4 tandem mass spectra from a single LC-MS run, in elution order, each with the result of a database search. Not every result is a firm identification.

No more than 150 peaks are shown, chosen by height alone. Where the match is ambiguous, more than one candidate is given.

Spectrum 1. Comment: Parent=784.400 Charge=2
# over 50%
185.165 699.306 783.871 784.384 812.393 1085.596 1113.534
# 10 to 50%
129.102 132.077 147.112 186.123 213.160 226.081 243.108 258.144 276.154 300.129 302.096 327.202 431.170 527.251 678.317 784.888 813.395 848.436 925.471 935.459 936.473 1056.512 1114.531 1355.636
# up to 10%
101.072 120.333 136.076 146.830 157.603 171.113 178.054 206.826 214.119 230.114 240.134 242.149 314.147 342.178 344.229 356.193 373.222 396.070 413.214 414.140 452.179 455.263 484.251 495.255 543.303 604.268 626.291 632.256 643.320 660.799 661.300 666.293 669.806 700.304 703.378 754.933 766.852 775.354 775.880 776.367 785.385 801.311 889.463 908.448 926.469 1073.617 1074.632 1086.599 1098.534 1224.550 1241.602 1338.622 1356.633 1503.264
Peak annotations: y1 147.112; y2 276.154; y3 413.214; y4 527.251; y6 699.306; y7 812.393; y8 925.471; y9 1056.512; y10 1113.534; y11 1241.602; y12 1355.636; y12 2+ 678.317; b2 213.160; b3 327.202; b4 455.263; b6 643.320; y1-H2O 129.102; y2-H2O 258.144; y8-NH3 908.448; y12-NH3 1338.622; y12-NH3 2+ 669.806; b5-NH3 495.255; b6-NH3 626.291; a2 185.165; parent-NH3 2+ 775.880; internal-LG 171.113; internal-VN-CO 186.123; internal-VN 214.119; internal-NQ 243.108; internal-NQG 300.129; internal-VNQ 342.178; internal-NQGM 431.170; Q immonium 101.072; y6 M+1 700.304; y7 M+1 813.395; y8 M+1 926.469; y10 M+1 1114.531; y12 M+1 1356.633
Top hit: LVNQGMILGDNHEK
Estimated confidence: 99%
PTMs: none; Calculated mass: 1566.7824 Da; Intensity explained: 56%; Measured neutral mass: 1566.785 Da

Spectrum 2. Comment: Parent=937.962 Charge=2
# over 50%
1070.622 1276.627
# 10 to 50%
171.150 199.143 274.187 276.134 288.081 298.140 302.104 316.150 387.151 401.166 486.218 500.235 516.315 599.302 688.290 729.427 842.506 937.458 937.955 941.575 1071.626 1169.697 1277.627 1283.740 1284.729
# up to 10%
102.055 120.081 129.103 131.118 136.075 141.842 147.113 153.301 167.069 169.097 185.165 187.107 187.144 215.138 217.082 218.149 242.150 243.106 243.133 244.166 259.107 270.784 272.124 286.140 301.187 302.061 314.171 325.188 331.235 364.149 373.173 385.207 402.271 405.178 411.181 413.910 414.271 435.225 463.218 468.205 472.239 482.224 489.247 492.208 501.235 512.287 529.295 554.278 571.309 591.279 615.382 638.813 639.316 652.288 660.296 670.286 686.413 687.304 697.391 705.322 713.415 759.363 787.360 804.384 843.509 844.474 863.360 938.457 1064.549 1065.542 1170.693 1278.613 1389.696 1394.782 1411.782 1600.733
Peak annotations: y1 147.113; y2 244.166; y3 301.187; y4 414.271; y5 529.295; y7 713.415; y10 1064.549; y12 1276.627; y12 2+ 638.813; y13 1389.696; b2 199.143; b3 314.171; b5 486.218; b6 599.302; y1-H2O 129.103; b5-H2O 468.205; a2 171.150; a6 571.309; internal-VDG 272.124; internal-GDI 286.140; internal-DGD 288.081; internal-VDGD 387.151; internal-DGDI 401.166; Y immonium 136.075; y12 2+ M+1 639.316; y12 M+1 1277.627
Top hit: VVDGDIPDGYMALDIGPK
Estimated confidence: 99%
PTMs: none; Calculated mass: 1873.9132 Da; Intensity explained: 36%; Organism: Liquorilactobacillus hordei; Measured neutral mass: 1873.909 Da

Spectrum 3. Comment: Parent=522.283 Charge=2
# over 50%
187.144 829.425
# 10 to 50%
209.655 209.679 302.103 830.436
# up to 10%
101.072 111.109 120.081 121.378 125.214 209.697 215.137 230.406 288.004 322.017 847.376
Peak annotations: y7 829.425; b2 215.137; a2 187.144; F immonium 120.081; y7 M+1 830.436
Top hit: TIGLMSFFK
Estimated confidence: 60%
Measured neutral mass: 1042.551 Da

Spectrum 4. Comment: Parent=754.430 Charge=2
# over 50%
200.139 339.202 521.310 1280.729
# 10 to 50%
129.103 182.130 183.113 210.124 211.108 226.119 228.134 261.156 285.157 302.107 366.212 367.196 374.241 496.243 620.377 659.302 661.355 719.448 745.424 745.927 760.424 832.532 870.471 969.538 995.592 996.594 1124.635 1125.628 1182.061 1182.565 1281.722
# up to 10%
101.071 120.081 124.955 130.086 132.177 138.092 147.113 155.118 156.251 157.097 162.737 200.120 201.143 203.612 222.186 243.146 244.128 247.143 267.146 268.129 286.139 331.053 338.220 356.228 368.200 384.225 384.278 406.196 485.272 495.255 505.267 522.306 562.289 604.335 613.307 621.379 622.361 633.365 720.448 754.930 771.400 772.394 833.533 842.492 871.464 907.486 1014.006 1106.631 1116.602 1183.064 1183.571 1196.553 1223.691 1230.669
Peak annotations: y1 147.113; y2 261.156; y3 374.241; y4 521.310; y5 620.377; y6 719.448; y7 832.532; y8 995.592; y9 1124.635; y11 1280.729; b2 228.134; b3 285.157; b4 384.225; y1-H2O 129.103; y1-NH3 130.086; y2-H2O 243.146; y2-NH3 244.128; y3-H2O 356.228; y9-H2O 1106.631; b2-H2O 210.124; b2-NH3 211.108; b3-H2O 267.146; b3-NH3 268.129; b4-H2O 366.212; b4-NH3 367.196; b5-H2O 495.255; b5-NH3 496.243; b6-NH3 659.302; b7-H2O 771.400; b7-NH3 772.394; b8-H2O 870.471; b8-NH3 871.464; b9-H2O 969.538; b10-H2O 1116.602; b11-NH3 1230.669; a1 101.071; a2 200.139; parent-H2O 2+ 745.424; internal-VG 157.097; internal-VF 247.143; internal-GVE 286.139; internal-EYL 406.196; internal-VEYL 505.267; F immonium 120.081; a2 M+1 201.143; b4-NH3 M+1 368.200; y5 M+1 621.379; y6 M+1 720.448; parent-H2O 2+ M+1 745.927; y7 M+1 833.533; y8 M+1 996.594; y11 M+1 1281.722
Top hit: QVGVEYLVVFLNK
Estimated confidence: 99%
PTMs: none; Calculated mass: 1506.8446 Da; Intensity explained: 74%; Organism: Liquorilactobacillus hordei; Measured neutral mass: 1506.845 Da

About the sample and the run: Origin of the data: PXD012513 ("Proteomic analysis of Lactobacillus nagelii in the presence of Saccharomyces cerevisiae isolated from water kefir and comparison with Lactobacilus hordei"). Label-free proteomics of water kefir lactic acid bacteria (Lactobacillus nagelii and Lactobacillus hordei) grown alone or in co-culture with Saccharomyces cerevisiae, to predict metabolic exchange between bacteria and yeast. Cultures were grown in water kefir medium for 10 h in triplicate; this dataset holds a single-culture L. hordei run. Experimental condition: organism: Liquorilactobacillus hordei; strain: TMW 1.1822; material: whole culture cells; treatment: none (single culture); time: 10 hour; medium: water kefir medium. Peptides were generated by digestion with trypsin. Which instrument and fragmentation? Q Exactive HF and HCD.